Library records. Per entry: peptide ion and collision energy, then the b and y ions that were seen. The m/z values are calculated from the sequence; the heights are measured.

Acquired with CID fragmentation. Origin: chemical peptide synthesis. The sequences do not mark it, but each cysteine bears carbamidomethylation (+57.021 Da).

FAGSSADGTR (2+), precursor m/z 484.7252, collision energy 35
  '750.34','100' y8
  '219.11','29' b2
  '606.28','27' y6
  '519.25','14' y5
  '448.22','11' y4
  '693.28','11' b8
  '693.32','11' y7
  '363.17','8' b4
  '333.19','8' y3
  '821.37','7' y9
  '276.13','7' b3
  '276.17','7' y2
  '636.26','5' b7
  '450.20','3' b5
  '521.24','3' b6
  '411.19','3' y9^2
  '375.67','1' y8^2
  '175.12','1' y1
  '794.33','1' b9
  '347.16','1' y7^2
  '303.65','1' y6^2

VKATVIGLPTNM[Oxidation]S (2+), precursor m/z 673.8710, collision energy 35
  '565.23','100' y5
  '782.51','79' b8
  '612.41','36' b6
  '735.33','23' y7
  '848.42','21' y8
  '499.32','12' b5
  '621.35','7' b12^2
  '1119.57','4' y11
  '1094.66','3' b11
  '980.61','3' b10
  '947.49','2' y9
  '400.26','2' b4
  '367.13','2' y3
  '253.09','2' y2
  '879.57','1' b9
  '468.18','1' y4
  '624.34','1' y12^2
  '228.17','1' b2
  '1048.53','1' y10
  '299.21','1' b3
  '440.29','1' b9^2
  '490.81','1' b10^2
  '678.31','1' y6
  '335.22','1' b7^2
  '669.43','1' b7

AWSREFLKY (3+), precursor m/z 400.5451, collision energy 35
  '471.76','100' y7^2
  '258.12','20' b2
  '564.80','13' y8^2
  '423.26','2' y3
  '570.33','1' y4
  '182.08','1' y1
  '389.19','1' b6^2
  '428.24','1' y6^2
  '509.78','1' b8^2
  '315.65','1' b5^2
  '251.13','1' b4^2
  '285.67','1' y4^2
  '310.18','1' y2
  '890.45','1' b7
  '699.37','1' y5
  '501.26','1' b4
  '345.16','1' b3
  '350.19','1' y5^2
  '630.30','1' b5
  '445.73','1' b7^2
  '777.37','1' b6
  '212.13','1' y3^2
  '942.50','1' y7

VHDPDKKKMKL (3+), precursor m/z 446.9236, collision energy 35
  '388.26','100' y6^2
  '494.30','79' y8^2
  '551.82','43' y9^2
  '564.24','38' b5
  '352.16','37' b3
  '604.33','27' b10^2
  '237.13','21' b2
  '620.35','6' y10^2
  '647.43','4' y5
  '324.22','3' y5^2
  '519.33','3' y4
  '410.72','3' b7^2
  '282.62','2' b5^2
  '474.77','2' b8^2
  '260.17','1' y4^2
  '260.20','1' y2
  '132.10','1' y1
  '391.24','1' y3
  '540.29','1' b9^2
  '196.12','1' y3^2
  '948.53','1' b8

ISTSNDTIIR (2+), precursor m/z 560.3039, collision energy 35
  '919.48','100' y8
  '460.25','76' y8^2
  '818.44','45' y7
  '731.40','37' y6
  '1006.52','35' y9
  '502.33','26' y4
  '617.36','24' y5
  '503.76','24' y9^2
  '288.20','23' y2
  '201.12','16' b2
  '618.27','13' b6
  '401.29','13' y3
  '175.12','10' y1
  '945.49','9' b9
  '832.40','8' b8
  '719.32','3' b7
  '389.20','3' b4
  '409.72','3' y7^2
  '366.21','2' y6^2
  '302.17','2' b3
  '309.18','1' y5^2

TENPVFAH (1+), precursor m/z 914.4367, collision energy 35
  '759.37','100' b7
  '570.30','75' y5
  '684.35','64' y6
  '688.33','41' b6
  '374.18','28' y3
  '541.26','12' b5
  '345.14','6' b3
  '473.25','4' y4
  '442.19','3' b4
  '813.39','1' y7

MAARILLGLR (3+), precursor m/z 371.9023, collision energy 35
  '491.83','100' y9^2
  '456.31','33' y8^2
  '458.31','14' y4
  '345.22','13' y3
  '328.70','9' b6^2
  '175.12','6' y1
  '203.08','5' b2
  '656.39','3' b6
  '385.24','3' b7^2
  '229.66','3' y4^2
  '543.31','2' b5
  '420.79','1' y7^2
  '272.16','1' b5^2
  '288.20','1' y2
  '430.22','1' b4
  '571.39','1' y5
  '286.20','1' y5^2
  '413.75','1' b8^2
  '274.12','1' b3
  '173.12','1' y3^2
  '215.62','1' b4^2
  '342.74','1' y6^2
  '470.29','1' b9^2
  '769.48','1' b7
  '826.50','1' b8
  '684.48','1' y6

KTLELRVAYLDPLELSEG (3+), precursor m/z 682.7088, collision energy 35
  '878.01','100' b15^2
  '821.46','94' b14^2
  '651.87','64' b11^2
  '921.52','63' b16^2
  '756.94','19' b13^2
  '594.36','8' b10^2
  '405.20','6' y4
  '292.11','5' y3
  '744.38','4' y7
  '456.29','4' b8^2
  '859.40','2' y8
  '700.40','2' b12^2
  '534.24','2' y5
  '537.82','1' b9^2
  '205.08','1' y2
  '959.51','1' y17^2
  '293.18','1' b5^2
  '647.32','1' y6
  '1135.55','1' y10
  '911.57','1' b8
  '972.49','1' y9
  '852.45','1' y15^2
  '840.53','1' b7
  '1302.74','1' b11
  '1187.71','1' b10
  '731.38','1' y13^2
  '343.23','1' b3
  '472.28','1' b4
  '741.46','1' b6
  '371.23','1' b6^2
  '1074.63','1' b9
  '1206.59','1' y11
  '230.15','1' b2
  '1305.66','1' y12